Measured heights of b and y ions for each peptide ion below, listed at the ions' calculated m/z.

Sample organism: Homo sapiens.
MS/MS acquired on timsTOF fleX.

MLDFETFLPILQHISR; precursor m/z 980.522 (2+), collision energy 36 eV
[375.2350,64] "y3"
[507.2272,100] "b4"
[512.2939,63] "y4"
[640.3525,82] "y5"
[753.4366,51] "y6"
[884.3859,88] "b7"
[963.5734,74] "y8"
[997.4699,41] "b8"
[1207.6068,50] "b10"
[1324.7736,66] "y11"

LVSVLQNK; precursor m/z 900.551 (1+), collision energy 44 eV
[261.1557,12] "y2"
[300.1918,55] "b3"
[389.2143,44] "y3"
[399.2602,14] "b4"
[502.2984,50] "y4"
[512.3442,36] "b5"
[601.3668,27] "y5"
[640.4028,60] "b6"
[688.3988,100] "y6"
[754.4457,32] "b7"
[787.4672,33] "y7"

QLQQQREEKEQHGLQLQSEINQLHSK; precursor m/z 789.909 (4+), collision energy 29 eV
[484.2878,38] "y4"
[528.2776,61] "y9++"
[592.3069,64] "y10++"
[726.3893,75] "y6"
[781.8871,62] "b12++"
[797.9310,100] "y14++"
[839.4734,52] "y7"
[1051.5405,50] "b17++"
[1055.5480,76] "y9"

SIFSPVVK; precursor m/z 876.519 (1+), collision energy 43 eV
[348.1918,46] "b3"
[435.2238,33] "b4"
[442.3024,51] "y4"
[529.3344,33] "y5"
[532.2766,28] "b5"
[631.3450,28] "b6"
[676.4028,28] "y6"
[730.4134,100] "b7"
[789.4869,11] "y7"

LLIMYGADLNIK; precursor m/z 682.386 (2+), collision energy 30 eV
[227.1754,35] "b2"
[260.1969,26] "y2"
[340.2595,41] "b3"
[374.2398,20] "y3"
[471.3000,38] "b4"
[487.3239,26] "y4"
[602.3508,42] "y5"
[634.3633,25] "b5"
[673.3879,20] "y6"
[730.4094,100] "y7"
[762.4219,28] "b7"
[877.4488,17] "b8"
[893.4727,77] "y8"
[990.5329,23] "b9"
[1024.5132,30] "y9"
[1137.5973,32] "y10"
[1250.6813,16] "y11"

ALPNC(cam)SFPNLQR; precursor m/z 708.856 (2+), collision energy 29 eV
[530.3045,83] "y4"
[627.3573,100] "y5"
[774.4257,14] "y6"
[790.3552,79] "b7"
[861.4577,75] "y7"
[1021.4884,62] "y8"
[1135.5312,62] "y9"
[1232.5841,78] "y10"
[1242.5936,39] "b11"

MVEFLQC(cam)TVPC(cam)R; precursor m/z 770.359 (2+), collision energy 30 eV
[231.1162,33] "b2"
[335.1496,6] "y2"
[360.1588,33] "b3"
[432.2024,100] "y3"
[507.2272,37] "b4"
[531.2708,50] "y4"
[620.3112,21] "b5"
[632.3185,32] "y5"
[748.3698,44] "b6"
[792.3491,70] "y6"
[908.4005,48] "b7"
[920.4077,91] "y7"
[1009.4482,52] "b8"
[1033.4917,20] "y8"
[1108.5166,71] "b9"
[1180.5602,39] "y9"
[1309.6028,33] "y10"

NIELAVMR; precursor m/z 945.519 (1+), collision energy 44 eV
[470.2609,75] "b4"
[476.2650,60] "y4"
[541.2980,50] "b5"
[589.3490,80] "y5"
[640.3665,33] "b6"
[771.4069,100] "b7"

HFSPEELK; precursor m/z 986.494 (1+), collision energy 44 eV
[372.1666,73] "b3"
[615.3348,30] "y5"
[702.3668,76] "y6"
[727.3046,46] "b6"
[840.3887,100] "b7"
[849.4352,77] "y7"

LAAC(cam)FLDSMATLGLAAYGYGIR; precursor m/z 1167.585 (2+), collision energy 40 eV
[508.2878,100] "y4"
[565.3093,98] "y5"
[728.3726,100] "y6"
[791.3756,73] "b7"
[799.4097,73] "y7"
[870.4468,93] "y8"
[878.4077,64] "b8"
[1040.5524,89] "y10"
[1080.4852,71] "b10"
[1254.6841,79] "y12"
[1294.6171,64] "b12"
[1351.6384,57] "b13"
[1464.7225,62] "b14"
[1658.8207,16] "y16"